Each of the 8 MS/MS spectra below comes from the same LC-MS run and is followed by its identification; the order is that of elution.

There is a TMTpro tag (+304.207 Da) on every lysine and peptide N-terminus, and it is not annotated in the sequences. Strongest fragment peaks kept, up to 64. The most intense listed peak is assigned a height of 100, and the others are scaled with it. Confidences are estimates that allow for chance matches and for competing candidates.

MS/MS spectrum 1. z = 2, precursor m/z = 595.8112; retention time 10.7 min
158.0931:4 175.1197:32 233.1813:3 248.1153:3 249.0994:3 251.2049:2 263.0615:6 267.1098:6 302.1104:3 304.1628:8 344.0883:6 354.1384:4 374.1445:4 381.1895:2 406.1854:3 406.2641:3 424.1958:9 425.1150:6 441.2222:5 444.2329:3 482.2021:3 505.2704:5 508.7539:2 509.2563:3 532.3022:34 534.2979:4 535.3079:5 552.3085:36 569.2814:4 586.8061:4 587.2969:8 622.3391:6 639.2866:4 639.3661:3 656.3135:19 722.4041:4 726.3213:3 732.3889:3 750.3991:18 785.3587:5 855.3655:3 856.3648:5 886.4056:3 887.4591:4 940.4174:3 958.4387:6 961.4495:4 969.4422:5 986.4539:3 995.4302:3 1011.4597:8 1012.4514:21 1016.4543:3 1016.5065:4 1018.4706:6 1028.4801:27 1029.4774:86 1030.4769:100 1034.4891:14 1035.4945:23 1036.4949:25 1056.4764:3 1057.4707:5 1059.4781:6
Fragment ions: 175.1197 y1 | 304.1628 y2 | 441.2222 y3 | 569.2814 y4 | 656.3135 y5 | 785.3587 y6 | 406.2641 b1 | 535.3079 b2 | 622.3391 b3 | 750.3991 b4 | 887.4591 b5 | 444.2329 b5^2+ | 1016.5065 b6 | 508.7539 b6^2+ | 158.0931 y1-NH3 | 424.1958 y3-NH3 | 639.2866 y5-NH3 | 732.3889 b4-H2O | 722.4041 a4 | 586.8061 precursor-H2O^2+ | 587.2969 precursor-NH3^2+ | 482.2021 internal ESQH | 509.2563 b6^2+ M+1
Potential peptides:
#1 TESQHER | almost certain

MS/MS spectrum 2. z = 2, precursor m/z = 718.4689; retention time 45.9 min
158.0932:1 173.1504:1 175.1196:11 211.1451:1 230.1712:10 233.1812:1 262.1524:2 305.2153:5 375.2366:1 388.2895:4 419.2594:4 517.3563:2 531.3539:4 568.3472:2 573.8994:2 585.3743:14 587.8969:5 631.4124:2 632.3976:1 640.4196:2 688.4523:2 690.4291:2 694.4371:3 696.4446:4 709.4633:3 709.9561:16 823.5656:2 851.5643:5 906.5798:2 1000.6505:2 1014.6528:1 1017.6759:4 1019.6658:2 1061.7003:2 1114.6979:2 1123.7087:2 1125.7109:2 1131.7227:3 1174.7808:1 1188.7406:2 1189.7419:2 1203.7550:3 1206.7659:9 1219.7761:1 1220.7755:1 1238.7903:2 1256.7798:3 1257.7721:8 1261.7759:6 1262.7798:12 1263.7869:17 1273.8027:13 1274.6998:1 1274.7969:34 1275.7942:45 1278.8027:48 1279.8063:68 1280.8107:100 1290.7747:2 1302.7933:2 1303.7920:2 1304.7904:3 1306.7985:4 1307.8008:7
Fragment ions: 175.1196 y1 | 262.1524 y2 | 375.2366 y3 | 585.3743 y5 | 1017.6759 y6 | 419.2594 b1 | 851.5643 b2 | 1061.7003 b4 | 531.3539 b4^2+ | 1174.7808 b5 | 587.8969 b5^2+ | 631.4124 b6^2+ | 158.0932 y1-NH3 | 568.3472 y5-NH3 | 1000.6505 y6-NH3 | 823.5656 a2 | 709.4633 precursor-H2O^2+ | 709.9561 precursor-NH3^2+ | 305.2153 tag ion
Potential peptides:
#1 NKPLISR | highly likely

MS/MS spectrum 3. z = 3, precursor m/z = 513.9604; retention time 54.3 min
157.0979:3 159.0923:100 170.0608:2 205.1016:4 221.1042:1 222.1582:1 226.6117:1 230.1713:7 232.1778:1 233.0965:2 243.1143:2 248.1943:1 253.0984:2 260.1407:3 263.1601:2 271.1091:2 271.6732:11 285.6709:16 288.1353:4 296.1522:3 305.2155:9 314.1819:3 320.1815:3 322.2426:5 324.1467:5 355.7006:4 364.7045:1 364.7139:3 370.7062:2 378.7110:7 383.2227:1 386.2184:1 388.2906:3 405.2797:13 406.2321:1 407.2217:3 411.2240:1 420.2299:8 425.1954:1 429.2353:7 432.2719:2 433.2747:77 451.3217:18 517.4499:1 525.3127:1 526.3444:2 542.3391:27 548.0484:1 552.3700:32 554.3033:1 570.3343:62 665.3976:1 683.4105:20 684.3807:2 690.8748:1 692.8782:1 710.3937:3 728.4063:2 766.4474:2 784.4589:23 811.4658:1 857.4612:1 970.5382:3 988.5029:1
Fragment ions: 451.3217 y1 | 552.3700 y2 | 683.4105 y3 | 784.4589 y4 | 970.5382 y5 | 554.3033 y6^2+ | 433.2747 b1 | 570.3343 b2 | 285.6709 b2^2+ | 378.7110 b3^2+ | 857.4612 b4 | 429.2353 b4^2+ | 988.5029 b5 | 665.3976 y3-H2O | 766.4474 y4-H2O | 420.2299 b4-H2O^2+ | 405.2797 a1 | 542.3391 a2 | 205.1016 internal TM-CO | 233.0965 internal TM | 260.1407 internal WT-CO | 288.1353 internal WT | 296.1522 internal HW-CO | 324.1467 internal HW | 425.1954 internal HWT | 159.0923 imm. W | 305.2155 tag ion
Potential peptides:
#1 QHWTMTK | almost certain

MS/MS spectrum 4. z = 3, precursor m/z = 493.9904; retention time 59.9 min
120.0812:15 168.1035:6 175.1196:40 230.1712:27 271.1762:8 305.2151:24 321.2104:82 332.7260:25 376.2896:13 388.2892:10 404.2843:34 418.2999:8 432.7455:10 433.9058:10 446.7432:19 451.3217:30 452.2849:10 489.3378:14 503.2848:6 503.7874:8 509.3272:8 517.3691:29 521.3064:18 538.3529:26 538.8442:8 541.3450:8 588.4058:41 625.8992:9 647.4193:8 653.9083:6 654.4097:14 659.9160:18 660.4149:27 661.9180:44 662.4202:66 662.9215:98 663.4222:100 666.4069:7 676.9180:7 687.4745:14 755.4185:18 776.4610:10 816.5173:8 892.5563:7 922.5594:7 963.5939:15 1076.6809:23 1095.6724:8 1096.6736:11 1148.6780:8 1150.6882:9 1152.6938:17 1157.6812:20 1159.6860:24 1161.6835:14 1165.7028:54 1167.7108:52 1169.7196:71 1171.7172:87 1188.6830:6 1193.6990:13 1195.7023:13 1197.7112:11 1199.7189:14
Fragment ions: 175.1196 y1 | 332.7260 y3^2+ | 892.5563 y5 | 963.5939 y6 | 1076.6809 y7 | 538.8442 y7^2+ | 404.2843 b1 | 517.3691 b2 | 588.4058 b3 | 687.4745 b4 | 816.5173 b5 | 647.4193 y3-NH3 | 776.4610 y4-NH3 | 376.2896 a1 | 305.2151 tag ion
Potential peptides:
#1 VLAVEGKR | almost certain

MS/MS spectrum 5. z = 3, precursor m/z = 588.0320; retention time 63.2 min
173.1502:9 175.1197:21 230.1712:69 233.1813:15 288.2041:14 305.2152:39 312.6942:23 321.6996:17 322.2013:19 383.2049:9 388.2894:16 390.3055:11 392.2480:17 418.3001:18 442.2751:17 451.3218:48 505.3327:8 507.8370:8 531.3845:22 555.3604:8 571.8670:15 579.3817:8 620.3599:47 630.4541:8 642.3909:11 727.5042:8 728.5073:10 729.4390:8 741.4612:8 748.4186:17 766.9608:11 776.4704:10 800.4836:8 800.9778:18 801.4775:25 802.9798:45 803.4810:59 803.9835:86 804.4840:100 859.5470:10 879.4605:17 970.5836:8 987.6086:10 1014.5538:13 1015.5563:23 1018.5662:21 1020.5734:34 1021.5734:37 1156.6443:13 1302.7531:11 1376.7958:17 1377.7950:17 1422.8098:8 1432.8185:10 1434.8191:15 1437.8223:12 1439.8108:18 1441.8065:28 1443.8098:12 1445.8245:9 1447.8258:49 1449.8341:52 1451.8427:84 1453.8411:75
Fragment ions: 451.3218 y1 | 507.8370 y3^2+ | 571.8670 y4^2+ | 392.2480 b1 | 505.3327 b2 | 620.3599 b3 | 748.4186 b4 | 879.4605 b5 | 305.2152 tag ion
Potential peptides:
#1 SLDQMKK | highly likely

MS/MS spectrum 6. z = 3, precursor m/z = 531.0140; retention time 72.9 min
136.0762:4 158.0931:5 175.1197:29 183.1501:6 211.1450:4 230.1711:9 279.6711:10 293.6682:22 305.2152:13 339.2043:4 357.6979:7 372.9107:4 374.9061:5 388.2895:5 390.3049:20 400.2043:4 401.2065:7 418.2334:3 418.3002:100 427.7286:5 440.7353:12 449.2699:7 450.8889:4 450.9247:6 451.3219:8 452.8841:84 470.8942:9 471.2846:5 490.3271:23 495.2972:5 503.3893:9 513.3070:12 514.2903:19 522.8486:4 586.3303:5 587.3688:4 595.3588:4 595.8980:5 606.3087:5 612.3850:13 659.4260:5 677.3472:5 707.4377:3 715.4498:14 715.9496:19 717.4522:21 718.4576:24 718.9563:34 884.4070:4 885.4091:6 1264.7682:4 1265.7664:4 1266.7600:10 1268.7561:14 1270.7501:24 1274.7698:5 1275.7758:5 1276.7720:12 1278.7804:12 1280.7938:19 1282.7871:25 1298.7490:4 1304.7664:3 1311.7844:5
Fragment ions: 175.1197 y1 | 612.3850 y5 | 522.8486 y6^2+ | 587.3688 y7^2+ | 418.3002 b1 | 490.3271 b3^2+ | 659.4260 b6^2+ | 158.0931 y1-NH3 | 595.3588 y5-NH3 | 390.3049 a1 | 339.2043 internal PLQ | 305.2152 tag ion
Potential peptides:
#1 LEKPLQVR | highly likely

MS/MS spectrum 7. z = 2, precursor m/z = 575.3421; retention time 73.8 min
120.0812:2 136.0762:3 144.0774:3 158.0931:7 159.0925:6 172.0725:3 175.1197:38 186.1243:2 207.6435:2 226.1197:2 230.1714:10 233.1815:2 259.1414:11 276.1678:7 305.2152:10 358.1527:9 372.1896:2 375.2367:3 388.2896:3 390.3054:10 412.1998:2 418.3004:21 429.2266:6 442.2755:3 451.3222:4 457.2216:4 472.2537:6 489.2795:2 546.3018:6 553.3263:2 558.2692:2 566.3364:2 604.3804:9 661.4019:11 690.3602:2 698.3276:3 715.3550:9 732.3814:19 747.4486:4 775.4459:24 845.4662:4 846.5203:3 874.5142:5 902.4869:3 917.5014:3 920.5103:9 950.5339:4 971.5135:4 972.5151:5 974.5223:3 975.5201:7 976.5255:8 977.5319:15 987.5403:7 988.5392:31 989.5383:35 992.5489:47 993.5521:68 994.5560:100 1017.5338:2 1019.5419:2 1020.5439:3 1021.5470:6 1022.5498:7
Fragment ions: 175.1197 y1 | 276.1678 y2 | 375.2367 y3 | 489.2795 y4 | 546.3018 y5 | 732.3814 y6 | 418.3004 b1 | 604.3804 b2 | 661.4019 b3 | 775.4459 b4 | 874.5142 b5 | 158.0931 y1-NH3 | 259.1414 y2-NH3 | 472.2537 y4-NH3 | 715.3550 y6-NH3 | 390.3054 a1 | 747.4486 a4 | 846.5203 a5 | 566.3364 precursor-H2O^2+ | 358.1527 internal WGN | 372.1896 internal GNVT | 457.2216 internal WGNV | 159.0925 imm. W | 305.2152 tag ion
Potential peptides:
#1 IWGNVTR | almost certain

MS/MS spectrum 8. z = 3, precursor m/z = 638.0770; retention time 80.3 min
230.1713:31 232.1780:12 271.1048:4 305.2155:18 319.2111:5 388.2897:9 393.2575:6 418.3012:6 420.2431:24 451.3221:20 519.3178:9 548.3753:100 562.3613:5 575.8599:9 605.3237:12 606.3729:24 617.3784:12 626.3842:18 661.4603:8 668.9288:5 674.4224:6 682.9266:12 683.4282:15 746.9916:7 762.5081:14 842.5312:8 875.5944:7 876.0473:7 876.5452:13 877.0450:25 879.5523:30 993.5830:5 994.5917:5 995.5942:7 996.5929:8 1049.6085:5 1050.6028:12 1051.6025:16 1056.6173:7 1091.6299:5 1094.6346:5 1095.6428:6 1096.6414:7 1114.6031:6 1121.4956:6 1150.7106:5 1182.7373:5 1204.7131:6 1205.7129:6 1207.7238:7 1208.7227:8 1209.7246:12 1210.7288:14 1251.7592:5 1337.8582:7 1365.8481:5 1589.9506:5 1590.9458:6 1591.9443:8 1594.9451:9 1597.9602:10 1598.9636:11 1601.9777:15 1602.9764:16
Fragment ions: 451.3221 y1 | 548.3753 y2 | 661.4603 y3 | 762.5081 y4 | 875.5944 y5 | 746.9916 y8^2+ | 420.2431 b1 | 605.3237 b3 | 519.3178 b4^2+ | 1150.7106 b5 | 575.8599 b5^2+ | 1251.7592 b6 | 626.3842 b6^2+ | 682.9266 b7^2+ | 617.3784 b6-H2O^2+ | 305.2155 tag ion | 683.4282 b7^2+ M+1
Potential peptides:
#1 DGQKLTLPK | almost certain

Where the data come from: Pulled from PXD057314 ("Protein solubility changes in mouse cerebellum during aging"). Sample source (organism): Mus musculus. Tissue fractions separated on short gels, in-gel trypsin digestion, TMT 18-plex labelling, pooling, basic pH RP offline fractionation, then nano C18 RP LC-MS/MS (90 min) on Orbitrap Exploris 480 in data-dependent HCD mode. Experimental condition: run type: fraction series; material: cerebellum; fraction: 20. Peptides were generated by digestion with trypsin. Recorded with HCD fragmentation (instrument: Orbitrap Exploris 480).